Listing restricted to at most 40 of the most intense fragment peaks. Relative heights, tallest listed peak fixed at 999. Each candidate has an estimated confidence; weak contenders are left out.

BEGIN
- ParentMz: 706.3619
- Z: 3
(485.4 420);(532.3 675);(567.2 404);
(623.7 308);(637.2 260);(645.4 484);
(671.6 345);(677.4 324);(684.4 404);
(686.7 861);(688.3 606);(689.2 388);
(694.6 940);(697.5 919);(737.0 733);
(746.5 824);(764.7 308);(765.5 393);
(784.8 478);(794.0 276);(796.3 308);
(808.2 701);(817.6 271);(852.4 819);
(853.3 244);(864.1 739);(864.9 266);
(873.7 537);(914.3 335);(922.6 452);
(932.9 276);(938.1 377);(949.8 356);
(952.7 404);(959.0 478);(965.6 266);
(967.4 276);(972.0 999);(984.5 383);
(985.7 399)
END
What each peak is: y4 (532.3), y5 (645.4), y6 (746.5), y7 (817.6), y10^2 (567.2), y16^2 (873.7), b5 (485.4), b10 (984.5), b14^2 (686.7), b15^2 (737.0), b19^2 (972.0)
First choice: SNAVLSGELISDNATIDEIR
Est. probability: 99%
Alternative assignments: none
Mods: none | Theoretical neutral mass: 2116.0648 Da | Precursor mass error: -0.4 ppm | Share of listed intensity explained: 34% | Bonds covered: 8 of 19 | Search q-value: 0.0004 | Observed mass: 2116.064 Da

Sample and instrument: Species in the dataset: Bathymodiolus thermophilus and Bathymodiolus azoricus. The sample: material: gill tissue. Proteins were subjected to digestion with trypsin. Fragments were measured at unit resolution, so match them within 0.5 m/z.